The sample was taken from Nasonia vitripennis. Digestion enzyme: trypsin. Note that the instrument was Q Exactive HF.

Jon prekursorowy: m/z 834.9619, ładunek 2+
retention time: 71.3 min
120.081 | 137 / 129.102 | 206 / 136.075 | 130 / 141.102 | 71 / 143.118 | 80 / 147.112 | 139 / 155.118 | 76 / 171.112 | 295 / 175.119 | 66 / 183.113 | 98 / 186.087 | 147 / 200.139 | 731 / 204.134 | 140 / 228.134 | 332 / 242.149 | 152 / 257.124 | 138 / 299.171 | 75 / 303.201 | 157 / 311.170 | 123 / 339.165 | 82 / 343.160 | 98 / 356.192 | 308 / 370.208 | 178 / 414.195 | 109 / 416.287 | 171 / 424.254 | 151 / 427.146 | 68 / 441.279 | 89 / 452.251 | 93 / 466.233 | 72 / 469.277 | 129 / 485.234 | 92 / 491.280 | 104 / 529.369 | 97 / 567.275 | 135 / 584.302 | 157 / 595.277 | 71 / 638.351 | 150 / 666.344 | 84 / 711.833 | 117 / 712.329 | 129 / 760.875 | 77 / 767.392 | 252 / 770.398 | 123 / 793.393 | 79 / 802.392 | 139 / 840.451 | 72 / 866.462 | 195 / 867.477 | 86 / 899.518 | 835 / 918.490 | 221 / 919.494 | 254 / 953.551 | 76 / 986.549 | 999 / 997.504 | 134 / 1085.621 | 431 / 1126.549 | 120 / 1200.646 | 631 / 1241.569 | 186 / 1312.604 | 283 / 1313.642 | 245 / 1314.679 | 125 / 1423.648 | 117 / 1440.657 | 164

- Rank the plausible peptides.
  VAANLDVSPASDIIGVK (99%)

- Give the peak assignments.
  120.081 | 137 ? / 129.102 | 206 y1-H2O / 136.075 | 130 ? / 141.102 | 71 ? / 143.118 | 80 a2 / 147.112 | 139 y1 / 155.118 | 76 ? / 171.112 | 295 b2 / 175.119 | 66 ? / 183.113 | 98 ? / 186.087 | 147 int. AN / 200.139 | 731 int. NL-CO / 204.134 | 140 ? / 228.134 | 332 int. NL / 242.149 | 152 b3 / 257.124 | 138 int. AAN / 299.171 | 75 int. ANL / 303.201 | 157 y3 / 311.170 | 123 ? / 339.165 | 82 b4-NH3 / 343.160 | 98 int. NLD / 356.192 | 308 b4 / 370.208 | 178 int. AANL / 414.195 | 109 int. ANLD / 416.287 | 171 y4 / 424.254 | 151 ? / 427.146 | 68 ? / 441.279 | 89 a5 / 452.251 | 93 b5-NH3 / 466.233 | 72 ? / 469.277 | 129 b5 / 485.234 | 92 ? / 491.280 | 104 ? / 529.369 | 97 y5 / 567.275 | 135 b6-NH3 / 584.302 | 157 b6 / 595.277 | 71 ? / 638.351 | 150 ? / 666.344 | 84 b7-NH3 / 711.833 | 117 ? / 712.329 | 129 ? / 760.875 | 77 ? / 767.392 | 252 ? / 770.398 | 123 b8 / 793.393 | 79 ? / 802.392 | 139 ? / 840.451 | 72 ? / 866.462 | 195 ? / 867.477 | 86 ? / 899.518 | 835 y9 / 918.490 | 221 ? / 919.494 | 254 ? / 953.551 | 76 ? / 986.549 | 999 y10 / 997.504 | 134 ? / 1085.621 | 431 y11 / 1126.549 | 120 ? / 1200.646 | 631 y12 / 1241.569 | 186 ? / 1312.604 | 283 ? / 1313.642 | 245 ? / 1314.679 | 125 ? / 1423.648 | 117 ? / 1440.657 | 164 ?

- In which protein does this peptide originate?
  Electron transfer flavoprotein subunit alpha (A0A7M7ISG8), residues 126 to 142.

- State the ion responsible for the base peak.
  m/z 986.549 is labelled y10, which refers to the last 10 residues (SPASDIIGVK), charge 1+.